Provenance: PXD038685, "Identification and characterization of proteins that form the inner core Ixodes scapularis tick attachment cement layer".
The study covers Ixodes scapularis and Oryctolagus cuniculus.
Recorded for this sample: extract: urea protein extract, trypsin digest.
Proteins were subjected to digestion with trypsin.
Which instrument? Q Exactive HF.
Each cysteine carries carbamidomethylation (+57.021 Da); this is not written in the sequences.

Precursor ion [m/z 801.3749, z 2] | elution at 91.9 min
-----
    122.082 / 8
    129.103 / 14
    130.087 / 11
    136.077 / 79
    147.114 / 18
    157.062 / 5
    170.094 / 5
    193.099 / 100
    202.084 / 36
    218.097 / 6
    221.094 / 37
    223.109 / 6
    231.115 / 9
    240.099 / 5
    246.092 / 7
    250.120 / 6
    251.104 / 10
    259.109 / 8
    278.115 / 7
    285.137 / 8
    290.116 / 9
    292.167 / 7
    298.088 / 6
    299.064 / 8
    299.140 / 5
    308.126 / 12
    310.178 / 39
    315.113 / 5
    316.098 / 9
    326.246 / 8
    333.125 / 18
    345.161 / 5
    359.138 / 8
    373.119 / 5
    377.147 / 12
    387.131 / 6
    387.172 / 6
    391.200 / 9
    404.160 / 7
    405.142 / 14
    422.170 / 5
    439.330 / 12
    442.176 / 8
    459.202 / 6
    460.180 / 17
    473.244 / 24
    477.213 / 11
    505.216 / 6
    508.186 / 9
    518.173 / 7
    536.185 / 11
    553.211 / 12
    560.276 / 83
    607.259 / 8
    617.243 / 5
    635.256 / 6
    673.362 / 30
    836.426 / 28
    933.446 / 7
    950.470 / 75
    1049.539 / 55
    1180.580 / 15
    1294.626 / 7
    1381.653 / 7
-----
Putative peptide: GYSNMVNYISYYK
Probability: 99%
Mods: none
Chemical formula: C74H104N16O22S
Mass error: +7.5 ppm
Matched intensity: 80%
Bond coverage: 11 of 12
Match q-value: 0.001
Precursor neutral mass: 1600.735 Da
Peptide ends: one end was not made by the enzyme
Order not shown by the fragments: G1-Y2
Peak assignments: y1+ = 147.114, y2+ = 310.178, y3+ = 473.244, y4+ = 560.276, y5+ = 673.362, y6+ = 836.426, y7+ = 950.470, y8+ = 1049.539, y9+ = 1180.580, y10+ = 1294.626, y11+ = 1381.653, b2+ = 221.094, b3+ = 308.126, b4+ = 422.170, b5+ = 553.211, y1-H2O+ = 129.103, y1-NH3+ = 130.087, y2-H2O+ = 292.167, y7-NH3+ = 933.446, b3-H2O+ = 290.116, b4-H2O+ = 404.160, b4-NH3+ = 405.142, b5-NH3+ = 536.185, b6-NH3+ = 635.256, a2+ = 193.099, int. SN = 202.084, int. NM-CO = 218.097, int. YS-CO = 223.109, int. NM = 246.092, int. NY-CO = 250.120, int. YS = 251.104, int. NY = 278.115, int. SNM-H2O = 315.113, int. SNM = 333.125, int. NMV = 345.161, int. NYI = 391.200, Imm-Y = 136.077